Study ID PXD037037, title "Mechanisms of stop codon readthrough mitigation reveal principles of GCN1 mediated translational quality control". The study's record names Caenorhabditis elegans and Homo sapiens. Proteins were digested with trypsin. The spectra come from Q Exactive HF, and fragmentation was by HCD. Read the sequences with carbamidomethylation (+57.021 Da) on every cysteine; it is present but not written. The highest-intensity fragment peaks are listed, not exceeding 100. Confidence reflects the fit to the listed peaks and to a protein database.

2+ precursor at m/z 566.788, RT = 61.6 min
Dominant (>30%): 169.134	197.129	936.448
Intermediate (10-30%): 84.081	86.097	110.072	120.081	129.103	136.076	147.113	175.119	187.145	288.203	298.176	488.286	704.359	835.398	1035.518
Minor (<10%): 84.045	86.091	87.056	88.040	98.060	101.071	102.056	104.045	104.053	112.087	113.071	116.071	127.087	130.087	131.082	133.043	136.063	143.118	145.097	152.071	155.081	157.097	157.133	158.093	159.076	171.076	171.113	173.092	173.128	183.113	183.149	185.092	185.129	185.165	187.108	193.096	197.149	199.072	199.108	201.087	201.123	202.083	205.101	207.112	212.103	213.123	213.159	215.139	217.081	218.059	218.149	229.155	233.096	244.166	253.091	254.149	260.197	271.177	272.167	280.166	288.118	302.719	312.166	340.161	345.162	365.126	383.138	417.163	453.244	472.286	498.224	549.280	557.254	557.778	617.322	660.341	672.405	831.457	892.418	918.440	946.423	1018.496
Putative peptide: PVTMSEAEIR
Assignment confidence: near certain
Other contenders: none found
Modified residues: none; Elemental formula: C47H81N13O17S; Share of listed intensity explained: 63%; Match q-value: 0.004; Species: Caenorhabditis elegans; Neutral mass: 1131.561 Da; Residues the ladder does not order: A7-E8
What each peak is:
- imm. E-H2O, 84.045
- imm. L/I, 86.097
- imm. E, 102.056
- imm. M, 104.053
- imm. R-NH3, 112.087
- y1-NH3, 158.093
- a2, 169.134
- int. EA-CO, 173.092
- int. VT-CO, 173.128
- y1, 175.119
- int. VT-H2O, 183.113
- b2, 197.129
- int. SE-H2O, 199.072
- int. EA, 201.087
- int. VT, 201.123
- int. TM-CO, 205.101
- int. SE, 217.081
- int. TM, 233.096
- y2-NH3, 271.177
- b3-H2O, 280.166
- int. SEA, 288.118
- y2, 288.203
- b3, 298.176
- int. SEAE, 417.163
- y4, 488.286
- parent-H2O²⁺, 557.778
- y5, 617.322
- y6, 704.359
- y7, 835.398
- y8-H2O, 918.440
- y8, 936.448
- y9-NH3, 1018.496
- y9, 1035.518